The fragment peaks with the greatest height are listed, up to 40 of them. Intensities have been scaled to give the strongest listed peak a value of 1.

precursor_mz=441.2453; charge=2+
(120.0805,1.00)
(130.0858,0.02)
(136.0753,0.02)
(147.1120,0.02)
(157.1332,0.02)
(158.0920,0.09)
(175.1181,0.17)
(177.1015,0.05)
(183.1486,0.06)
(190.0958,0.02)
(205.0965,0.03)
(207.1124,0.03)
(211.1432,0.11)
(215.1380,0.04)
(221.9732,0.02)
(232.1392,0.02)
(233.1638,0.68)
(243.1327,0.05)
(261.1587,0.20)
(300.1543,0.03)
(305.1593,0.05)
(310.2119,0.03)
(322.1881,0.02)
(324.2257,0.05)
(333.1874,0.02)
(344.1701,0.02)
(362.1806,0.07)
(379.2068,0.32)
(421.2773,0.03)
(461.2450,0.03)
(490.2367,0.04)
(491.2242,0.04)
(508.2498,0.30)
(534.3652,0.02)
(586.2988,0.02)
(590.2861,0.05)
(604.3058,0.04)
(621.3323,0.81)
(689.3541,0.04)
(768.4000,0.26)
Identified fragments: y1 (175.1181) | y2 (322.1881) | y3 (379.2068) | y4 (508.2498) | y5 (621.3323) | y6 (768.4000) | b2 (261.1587) | y1-17 (158.0920) | y2-17 (305.1593) | y3-17 (362.1806) | y4-18 (490.2367) | y4-17 (491.2242) | y5-17 (604.3058) | a2 (233.1638) | internal GF-28 (177.1015) | internal GF (205.0965) | internal LE-28 (215.1380) | internal LE (243.1327) | internal LEG (300.1543) | imm(F) (120.0805)
Top hit: LFLEGFR
Conf.: 0.99
Elemental formula: C43H64N10O10 | Error: -5.3 ppm | Bonds covered: 6 of 6 | Source protein: Brefeldin A-inhibited guanine nucleotide-exchange protein 1 (Arfgef1, G3X9K3) | Taxon: Mus musculus | Residues the ladder does not order: none

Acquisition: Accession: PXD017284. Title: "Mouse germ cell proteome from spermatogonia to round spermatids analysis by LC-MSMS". Taxonomy: Mus musculus. The sample: material: male germ cells; fraction: fraction 4. Digestion protease: trypsin. Fragmentation: HCD; instrument: Q Exactive HF.